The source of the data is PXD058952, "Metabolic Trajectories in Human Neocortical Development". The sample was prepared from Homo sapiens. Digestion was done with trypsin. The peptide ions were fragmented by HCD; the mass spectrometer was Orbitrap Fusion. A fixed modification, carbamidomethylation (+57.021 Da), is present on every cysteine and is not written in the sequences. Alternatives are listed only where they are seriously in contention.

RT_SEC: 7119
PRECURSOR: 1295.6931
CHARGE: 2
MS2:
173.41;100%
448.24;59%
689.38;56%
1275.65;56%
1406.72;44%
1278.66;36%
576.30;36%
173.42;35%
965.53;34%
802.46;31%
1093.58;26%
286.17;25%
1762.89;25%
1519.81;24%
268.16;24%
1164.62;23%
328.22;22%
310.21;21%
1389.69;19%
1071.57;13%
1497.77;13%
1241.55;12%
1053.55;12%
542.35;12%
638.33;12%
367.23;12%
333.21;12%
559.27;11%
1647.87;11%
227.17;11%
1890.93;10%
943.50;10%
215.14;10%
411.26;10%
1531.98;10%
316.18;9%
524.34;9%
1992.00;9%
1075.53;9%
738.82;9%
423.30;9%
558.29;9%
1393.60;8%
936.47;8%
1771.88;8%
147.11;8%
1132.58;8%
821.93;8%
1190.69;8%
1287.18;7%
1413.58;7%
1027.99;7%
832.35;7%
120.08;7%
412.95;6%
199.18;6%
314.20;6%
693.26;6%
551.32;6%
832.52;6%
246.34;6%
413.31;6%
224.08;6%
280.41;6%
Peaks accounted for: [(147.11, "y1 +K"), (333.21, "y3 +SV"), (448.24, "y4 +N(deam)"), (576.30, "y5 +Q"), (689.38, "y6 +L"), (802.46, "y7 +L"), (965.53, "y8 +Y"), (1093.58, "y9 +Q"), (1164.62, "y10 +A"), (1278.66, "y11 +N"), (1406.72, "y12 +Q"), (1519.81, "y13 +I"), (1647.87, "y14 +Q"), (1762.89, "y15 +D"), (1890.93, "y16 +Q"), (1992.00, "y17 +T"), (1075.53, "y19^2 +TG"), (227.17, "b2 +II"), (328.22, "b3 +T"), (542.35, "b5 +IT"), (943.50, "b9"), (1071.57, "b10 +Q"), (1497.77, "b14"), (316.18, "y3-17"), (558.29, "y5-18"), (559.27, "y5-17"), (1389.69, "y12-17"), (310.21, "b3-18"), (423.30, "b4-18"), (524.34, "b5-18"), (1053.55, "b10-18"), (1771.88, "b16-17"), (199.18, "a2"), (1287.18, "precursor-17^2"), (215.14, "int IT")]
Best match: IITITGTQDQIQNAQYLLQN(deam)SVK - 98%
Theoretical neutral mass: 2589.3650 Da | Explained intensity: 61% | Bond coverage: 20 of 22 | Measured neutral mass: 2589.372 Da